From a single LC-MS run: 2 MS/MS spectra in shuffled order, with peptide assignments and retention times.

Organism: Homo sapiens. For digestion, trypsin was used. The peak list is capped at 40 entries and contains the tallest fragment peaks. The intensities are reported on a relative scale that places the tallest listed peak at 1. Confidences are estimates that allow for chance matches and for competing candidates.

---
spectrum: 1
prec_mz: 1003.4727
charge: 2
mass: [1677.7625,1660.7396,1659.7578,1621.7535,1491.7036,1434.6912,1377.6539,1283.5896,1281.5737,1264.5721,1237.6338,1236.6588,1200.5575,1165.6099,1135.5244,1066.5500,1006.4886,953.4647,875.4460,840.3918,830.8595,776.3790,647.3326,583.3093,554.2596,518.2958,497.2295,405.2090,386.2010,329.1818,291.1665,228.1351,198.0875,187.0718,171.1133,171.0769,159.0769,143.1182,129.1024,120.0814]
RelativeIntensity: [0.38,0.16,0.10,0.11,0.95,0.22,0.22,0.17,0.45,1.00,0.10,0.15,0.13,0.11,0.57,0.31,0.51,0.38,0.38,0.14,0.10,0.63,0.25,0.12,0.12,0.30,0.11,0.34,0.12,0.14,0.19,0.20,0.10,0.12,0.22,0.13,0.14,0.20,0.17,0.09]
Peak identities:
- 129.1024: y1-H2O
- 143.1182: a2
- 159.0769: int(GT)
- 171.1133: b2
- 187.0718: int(GE)
- 228.1351: b3
- 291.1665: y3
- 329.1818: b4
- 386.2010: b5
- 405.2090: y4
- 497.2295: b6-H2O
- 518.2958: y5
- 554.2596: b7-H2O
- 647.3326: y6
- 776.3790: y7
- 875.4460: y8
- 1006.4886: y9
- 1135.5244: y10
- 1264.5721: y11
- 1377.6539: y12
- 1434.6912: y13
- 1491.7036: y14
- 1659.7578: y16-H2O
- 1660.7396: y16-NH3
- 1677.7625: y16
What it could be:
* VAGTGEGGLEEMVEELNSGK: firm
Elution time: 63.1 minutes

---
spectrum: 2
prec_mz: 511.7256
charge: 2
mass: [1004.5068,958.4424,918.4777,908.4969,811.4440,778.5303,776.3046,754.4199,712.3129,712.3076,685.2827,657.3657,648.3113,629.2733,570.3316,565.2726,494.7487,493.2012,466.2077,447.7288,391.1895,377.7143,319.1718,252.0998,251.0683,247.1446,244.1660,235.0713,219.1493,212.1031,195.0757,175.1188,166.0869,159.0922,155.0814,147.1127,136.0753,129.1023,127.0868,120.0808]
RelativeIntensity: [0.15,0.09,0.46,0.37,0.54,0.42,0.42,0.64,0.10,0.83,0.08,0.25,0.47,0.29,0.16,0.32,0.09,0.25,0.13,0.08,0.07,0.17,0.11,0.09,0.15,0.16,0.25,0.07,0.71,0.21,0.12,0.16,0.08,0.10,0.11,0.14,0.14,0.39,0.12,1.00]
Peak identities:
- 120.0808: immonium F
- 136.0753: immonium Y
- 175.1188: y1
- 219.1493: a2
- 247.1446: b2
- 319.1718: y3
- 466.2077: y4
- 565.2726: y5-CH4SO
- 629.2733: y5
- 712.3076: y6-CH4SO
- 776.3046: y6
What it could be:
* FVM[Oxidation]YM[Oxidation]GSR: firm
Likely co-fragmented peptide: NPGPSGPQLR, charge 2, m/z 511.77; its peaks: b2 212.1031, y5 570.3316, y6 657.3657, y7 754.4199, y8 811.4440, y9 908.4969
Elution time: 15.9 minutes